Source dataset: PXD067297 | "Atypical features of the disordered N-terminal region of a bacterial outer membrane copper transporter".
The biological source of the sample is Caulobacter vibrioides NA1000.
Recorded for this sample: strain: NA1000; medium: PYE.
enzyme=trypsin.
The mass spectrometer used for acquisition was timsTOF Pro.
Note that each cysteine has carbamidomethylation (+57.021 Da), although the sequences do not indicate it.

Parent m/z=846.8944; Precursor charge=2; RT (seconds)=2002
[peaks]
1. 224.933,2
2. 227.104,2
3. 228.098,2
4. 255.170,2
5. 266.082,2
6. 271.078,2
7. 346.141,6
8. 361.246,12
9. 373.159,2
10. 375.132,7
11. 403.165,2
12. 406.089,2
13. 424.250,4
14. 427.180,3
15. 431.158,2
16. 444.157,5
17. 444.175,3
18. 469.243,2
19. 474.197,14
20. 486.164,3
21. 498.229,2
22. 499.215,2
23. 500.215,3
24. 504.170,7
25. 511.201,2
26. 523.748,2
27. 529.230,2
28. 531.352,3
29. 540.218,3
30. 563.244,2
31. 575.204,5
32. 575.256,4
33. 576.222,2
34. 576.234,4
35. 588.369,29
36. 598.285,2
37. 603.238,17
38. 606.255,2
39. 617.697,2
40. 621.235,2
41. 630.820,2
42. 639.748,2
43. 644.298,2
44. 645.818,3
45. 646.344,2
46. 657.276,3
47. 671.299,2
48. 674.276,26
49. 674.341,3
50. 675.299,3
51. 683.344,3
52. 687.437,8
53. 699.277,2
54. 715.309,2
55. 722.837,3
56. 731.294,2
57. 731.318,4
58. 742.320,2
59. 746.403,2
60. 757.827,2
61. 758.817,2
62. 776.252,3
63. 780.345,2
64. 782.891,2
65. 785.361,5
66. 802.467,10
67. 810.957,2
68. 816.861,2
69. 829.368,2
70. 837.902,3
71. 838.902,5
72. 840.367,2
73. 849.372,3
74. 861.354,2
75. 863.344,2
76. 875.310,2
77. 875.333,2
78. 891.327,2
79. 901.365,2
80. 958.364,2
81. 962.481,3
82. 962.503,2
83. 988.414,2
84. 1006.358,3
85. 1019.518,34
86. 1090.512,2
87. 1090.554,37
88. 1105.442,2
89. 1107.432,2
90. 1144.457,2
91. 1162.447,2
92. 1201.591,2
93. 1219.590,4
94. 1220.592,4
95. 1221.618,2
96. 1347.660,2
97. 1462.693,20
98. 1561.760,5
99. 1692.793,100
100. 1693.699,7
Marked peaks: y3 +TLK = 361.246 | y5 +GI = 531.352 | y6 +G = 588.369 | y7 +V = 687.437 | y8 +D = 802.467 | y9 +C = 962.503 | y10 +G = 1019.518 | y11 +A = 1090.554 | y12 +E = 1219.590 | y13²⁺ +A = 645.818 | y14 +G = 1347.660 | y14²⁺ = 674.341 | y15 +D = 1462.693 | y16 +V = 1561.760 | b3 +MVD = 346.141 | b4 +G = 403.165 | b5 +A = 474.197 | b6 +E = 603.238 | b7 +A = 674.276 | b8 +G = 731.294 | b9 +C = 891.327 | b10 +D = 1006.358 | b11 +V = 1105.442 | b12 +G = 1162.447 | y12-H2O = 1201.591 | y15-H2O²⁺ = 722.837 | b12-H2O = 1144.457 | precursor-H2O²⁺ = 837.902 | precursor = 1692.793 | int(CDV) = 375.132 | y12 iso1 = 1220.592
Shortlist:
1) MVDGAEAGCDVGGITLK: high, 99%
Molecular formula: C69H117N19O26S2
Theoretical neutral mass: 1691.7859 Da
Share of listed intensity explained: 68%
Bond coverage: 13 of 16
Organism: Caulobacter vibrioides
Order not shown by the fragments: G13-I14, T15-K17